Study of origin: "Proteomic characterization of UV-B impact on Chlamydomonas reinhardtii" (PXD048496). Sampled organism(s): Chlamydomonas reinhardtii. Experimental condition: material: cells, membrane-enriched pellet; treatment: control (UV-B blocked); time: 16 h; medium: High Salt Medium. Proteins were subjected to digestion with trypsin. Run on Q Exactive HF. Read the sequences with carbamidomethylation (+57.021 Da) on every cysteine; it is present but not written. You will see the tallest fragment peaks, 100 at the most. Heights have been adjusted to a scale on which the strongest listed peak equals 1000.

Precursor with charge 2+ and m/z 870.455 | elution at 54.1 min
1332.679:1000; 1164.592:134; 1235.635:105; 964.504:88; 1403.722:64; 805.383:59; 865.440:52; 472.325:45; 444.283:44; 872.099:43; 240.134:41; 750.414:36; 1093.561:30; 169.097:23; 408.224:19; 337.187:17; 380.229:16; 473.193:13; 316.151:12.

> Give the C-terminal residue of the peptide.
R (arginine).

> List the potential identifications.
PAPAAPAAEVDYDALIR
P(correct): 0.99
Alternative assignments: none

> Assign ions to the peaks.
y12: 1332.679
y10: 1164.592
y11: 1235.635
y8: 964.504
y13: 1403.722
y7: 865.440
y4: 472.325
internal APA: 240.134
y6: 750.414
y9: 1093.561
b2: 169.097
b5: 408.224
b4: 337.187
a5: 380.229

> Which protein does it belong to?
ATP-dependent Clp protease proteolytic subunit (CHLRE_07g331500v5, A8IH07), residues 373 to 389.

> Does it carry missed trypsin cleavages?
No.

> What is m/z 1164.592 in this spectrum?
m/z 1164.592: y10, the last 10 residues (AEVDYDALIR), charge 1+.

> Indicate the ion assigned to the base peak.
That peak, m/z 1332.679, is y12: the last 12 residues (PAAEVDYDALIR), charge 1+.